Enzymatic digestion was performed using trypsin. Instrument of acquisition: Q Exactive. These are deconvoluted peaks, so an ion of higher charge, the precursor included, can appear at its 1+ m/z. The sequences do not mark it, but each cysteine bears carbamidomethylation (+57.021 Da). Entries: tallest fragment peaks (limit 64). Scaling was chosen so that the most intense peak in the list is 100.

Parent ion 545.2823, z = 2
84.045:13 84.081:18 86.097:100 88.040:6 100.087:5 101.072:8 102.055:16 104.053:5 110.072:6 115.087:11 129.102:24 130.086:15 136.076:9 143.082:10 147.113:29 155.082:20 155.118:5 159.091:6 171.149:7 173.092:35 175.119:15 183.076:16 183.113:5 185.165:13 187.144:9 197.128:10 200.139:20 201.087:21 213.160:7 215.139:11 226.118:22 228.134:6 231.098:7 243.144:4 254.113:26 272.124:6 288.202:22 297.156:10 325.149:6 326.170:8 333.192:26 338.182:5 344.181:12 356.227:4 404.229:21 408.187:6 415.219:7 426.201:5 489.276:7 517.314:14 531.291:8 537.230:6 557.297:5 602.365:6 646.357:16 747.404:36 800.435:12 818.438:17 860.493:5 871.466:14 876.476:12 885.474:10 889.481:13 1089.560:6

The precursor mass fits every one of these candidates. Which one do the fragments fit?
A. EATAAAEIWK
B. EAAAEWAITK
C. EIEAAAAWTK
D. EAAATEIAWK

Candidate D. How many b and y ions match? 5 for A, 6 for B, 1 for C and 10 for D.

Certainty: confident
Interpreted peaks:
immonium E-H2O 84.045
immonium K-NH3 84.081
immonium L/I 86.097
a1 102.055
internal-AA-CO 115.087
y1-H2O 129.102
y1-NH3 130.086
internal-AA 143.082
y1 147.113
immonium W 159.091
a2 173.092
b2-H2O 183.076
b2 201.087
internal-TE 231.098
b3-H2O 254.113
b3 272.124
b4-H2O 325.149
internal-TEI-H2O 326.170
y2 333.192
internal-TEI 344.181
y3 404.229
internal-ATEI 415.219
b5-H2O 426.201
y4 517.314
y5 646.357
y6 747.404
y7-H2O 800.435
y7 818.438
y8-H2O 871.466
y8 889.481
parent 1089.560